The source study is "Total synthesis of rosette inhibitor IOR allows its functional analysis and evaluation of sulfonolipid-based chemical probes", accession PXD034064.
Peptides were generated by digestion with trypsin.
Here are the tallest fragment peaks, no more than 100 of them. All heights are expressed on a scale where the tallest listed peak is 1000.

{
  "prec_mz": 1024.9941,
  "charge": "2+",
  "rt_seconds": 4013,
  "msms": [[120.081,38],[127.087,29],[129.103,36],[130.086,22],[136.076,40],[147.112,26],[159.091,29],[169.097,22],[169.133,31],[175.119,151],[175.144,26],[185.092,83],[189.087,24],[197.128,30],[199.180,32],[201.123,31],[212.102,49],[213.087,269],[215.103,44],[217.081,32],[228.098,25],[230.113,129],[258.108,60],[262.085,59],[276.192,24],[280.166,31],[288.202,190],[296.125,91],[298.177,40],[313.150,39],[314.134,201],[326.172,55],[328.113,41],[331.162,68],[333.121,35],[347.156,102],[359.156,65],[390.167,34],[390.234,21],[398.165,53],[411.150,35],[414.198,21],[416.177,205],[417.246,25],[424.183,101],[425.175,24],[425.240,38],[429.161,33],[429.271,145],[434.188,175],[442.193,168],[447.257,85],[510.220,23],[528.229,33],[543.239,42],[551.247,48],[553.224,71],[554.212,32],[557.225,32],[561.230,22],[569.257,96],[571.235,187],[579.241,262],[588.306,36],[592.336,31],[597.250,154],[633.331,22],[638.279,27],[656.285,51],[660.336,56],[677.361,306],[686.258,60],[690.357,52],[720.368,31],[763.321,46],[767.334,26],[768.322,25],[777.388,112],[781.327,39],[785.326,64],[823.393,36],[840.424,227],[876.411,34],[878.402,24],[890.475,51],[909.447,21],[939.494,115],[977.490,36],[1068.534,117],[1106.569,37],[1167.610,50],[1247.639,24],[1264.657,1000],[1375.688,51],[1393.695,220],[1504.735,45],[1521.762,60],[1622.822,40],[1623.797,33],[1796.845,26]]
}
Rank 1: VDPDTQEPVEVYPYEIR [0.99]
PTMs: none | Formula: C92H137N21O32 | Calculated mass: 2047.9739 Da | Share of listed intensity explained: 51% | Bond coverage: 13 of 16 | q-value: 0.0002 | Taxon: Salpingoeca rosetta | Observed mass: 2047.974 Da
Fragment assignments: 136.076 immonium Y | 175.119 y1 | 215.103 b2 | 288.202 y2 | 296.125 int. PDT-H2O | 314.134 int. PDT | 326.172 int. EPV | 328.113 int. DPD | 359.156 int. TQE | 390.167 int. PYE | 417.246 y3 | 425.240 int. PVEV | 429.161 int. DPDT | 442.193 int. PDTQ | 510.220 b5-H2O | 528.229 b5 | 571.235 int. PDTQE | 588.306 int. PVEVY | 638.279 b6-H2O | 656.285 b6 | 660.336 y5-NH3 | 677.361 y5 | 785.326 b7 | 823.393 y6-NH3 | 840.424 y6 | 939.494 y7 | 1068.534 y8 | 1167.610 y9 | 1247.639 y10-NH3 | 1264.657 y10 | 1375.688 y11-H2O | 1393.695 y11 | 1504.735 y12-NH3 | 1521.762 y12 | 1622.822 y13